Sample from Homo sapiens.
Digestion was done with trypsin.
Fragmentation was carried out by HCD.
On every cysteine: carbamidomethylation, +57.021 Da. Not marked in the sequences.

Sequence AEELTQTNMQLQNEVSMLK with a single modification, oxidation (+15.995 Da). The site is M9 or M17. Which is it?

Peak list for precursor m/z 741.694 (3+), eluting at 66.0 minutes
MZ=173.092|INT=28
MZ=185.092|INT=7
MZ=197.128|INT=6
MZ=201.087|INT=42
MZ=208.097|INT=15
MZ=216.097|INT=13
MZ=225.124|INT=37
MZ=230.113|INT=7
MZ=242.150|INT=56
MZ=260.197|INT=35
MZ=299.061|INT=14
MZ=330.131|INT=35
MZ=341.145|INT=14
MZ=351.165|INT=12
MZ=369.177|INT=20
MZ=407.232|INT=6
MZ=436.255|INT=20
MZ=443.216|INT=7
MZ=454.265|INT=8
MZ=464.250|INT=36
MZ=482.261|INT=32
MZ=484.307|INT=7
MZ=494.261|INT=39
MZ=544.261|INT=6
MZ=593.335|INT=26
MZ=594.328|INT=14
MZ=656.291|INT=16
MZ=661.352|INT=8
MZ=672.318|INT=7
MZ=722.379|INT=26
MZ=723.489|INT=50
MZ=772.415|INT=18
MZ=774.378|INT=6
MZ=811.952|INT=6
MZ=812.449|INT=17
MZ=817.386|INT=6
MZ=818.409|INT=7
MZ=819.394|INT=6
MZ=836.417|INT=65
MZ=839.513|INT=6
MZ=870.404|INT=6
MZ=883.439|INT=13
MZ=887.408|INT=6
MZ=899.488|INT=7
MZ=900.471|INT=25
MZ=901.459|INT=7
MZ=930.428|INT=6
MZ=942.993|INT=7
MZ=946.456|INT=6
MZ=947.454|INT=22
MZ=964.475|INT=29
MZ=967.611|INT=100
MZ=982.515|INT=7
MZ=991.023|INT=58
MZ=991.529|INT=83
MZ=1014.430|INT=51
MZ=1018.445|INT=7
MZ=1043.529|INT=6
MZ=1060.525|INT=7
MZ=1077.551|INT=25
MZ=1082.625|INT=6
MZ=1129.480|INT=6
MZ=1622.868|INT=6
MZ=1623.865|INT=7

Modification at M17 explains y4+ at 494.261, y7+ at 836.417 and y8+ at 964.475; modification at M9 does not. The peptide is AEELTQTNMQLQNEVSM[+15.9949]LK; the site is M17.

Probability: 0.99
Fragment assignments: {"260.197": "y2+", "407.232": "y3+", "494.261": "y4+", "593.335": "y5+", "722.379": "y6+", "836.417": "y7+", "964.475": "y8+", "1077.551": "y9+", "201.087": "b2+", "330.131": "b3+", "443.216": "b4+", "544.261": "b5+", "672.318": "b6+", "887.408": "b8+", "1018.445": "b9+", "772.415": "y7-CH4SO+", "818.409": "y7-H2O+", "819.394": "y7-NH3+", "946.456": "y8-H2O+", "947.454": "y8-NH3+", "1060.525": "y9-NH3+", "1129.480": "b10-NH3+", "173.092": "a2+"}